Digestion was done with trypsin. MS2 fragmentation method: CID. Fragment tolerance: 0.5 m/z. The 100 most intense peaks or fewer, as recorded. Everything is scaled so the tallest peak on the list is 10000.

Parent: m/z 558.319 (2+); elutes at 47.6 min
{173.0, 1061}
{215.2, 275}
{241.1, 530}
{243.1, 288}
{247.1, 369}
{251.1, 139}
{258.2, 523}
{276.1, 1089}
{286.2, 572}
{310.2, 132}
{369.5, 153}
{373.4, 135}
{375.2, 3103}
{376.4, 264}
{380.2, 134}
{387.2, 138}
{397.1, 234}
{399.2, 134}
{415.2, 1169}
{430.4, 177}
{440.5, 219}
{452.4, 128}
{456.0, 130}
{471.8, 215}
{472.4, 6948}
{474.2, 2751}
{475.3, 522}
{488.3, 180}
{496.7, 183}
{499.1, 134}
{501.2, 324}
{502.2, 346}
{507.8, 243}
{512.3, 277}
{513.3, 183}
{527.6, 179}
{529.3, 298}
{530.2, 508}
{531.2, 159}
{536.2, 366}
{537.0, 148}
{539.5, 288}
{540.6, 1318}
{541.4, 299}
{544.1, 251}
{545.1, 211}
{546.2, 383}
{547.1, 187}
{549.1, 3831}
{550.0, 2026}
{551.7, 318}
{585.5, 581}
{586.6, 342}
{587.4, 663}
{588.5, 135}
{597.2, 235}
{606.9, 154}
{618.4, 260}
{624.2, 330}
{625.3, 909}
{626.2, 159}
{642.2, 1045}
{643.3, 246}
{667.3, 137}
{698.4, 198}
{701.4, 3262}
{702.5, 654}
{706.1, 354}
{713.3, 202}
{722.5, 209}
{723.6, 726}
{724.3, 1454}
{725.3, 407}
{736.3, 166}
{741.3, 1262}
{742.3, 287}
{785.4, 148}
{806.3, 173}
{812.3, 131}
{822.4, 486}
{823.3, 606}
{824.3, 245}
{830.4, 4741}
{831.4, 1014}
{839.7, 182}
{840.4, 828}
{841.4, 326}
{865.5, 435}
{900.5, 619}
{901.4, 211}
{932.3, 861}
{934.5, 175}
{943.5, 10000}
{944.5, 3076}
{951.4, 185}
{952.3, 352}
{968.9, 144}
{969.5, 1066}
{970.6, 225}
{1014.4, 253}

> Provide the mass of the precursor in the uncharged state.
M = (m/z − 1.00728) × 2 = 1114.623 Da.

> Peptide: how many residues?
A total of 10 residues.

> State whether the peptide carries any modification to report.
The answer is no.

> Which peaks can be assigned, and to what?
ion	m/z
y2	276.1
y3	375.2
y4	474.2
y6	701.4
y7	830.4
y8	943.5
y8 2+	472.4
y9	1014.4
y9 2+	507.8
b2	173.0
b3	286.2
b4	415.2
b5	529.3
b6	642.2
b7	741.3
b8	840.4
b9	969.5
b4-H2O	397.1
b5-NH3	512.3
b6-H2O	624.2
b6-NH3	625.3
b7-NH3	724.3
b8-H2O	822.4
b8-NH3	823.3
a5	501.2
parent-H2O 2+	549.1
y3 13C	376.4
y4 13C	475.3
b6-NH3 13C	626.2
b6 13C	643.3
y6 13C	702.5
b7-NH3 13C	725.3
b7 13C	742.3
b8-NH3 13C	824.3
y7 13C	831.4
b8 13C	841.4
y8 13C	944.5
b9 13C	970.6

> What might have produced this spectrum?
TALENLVVEK
Est. probability: 99%
Competing matches: n/a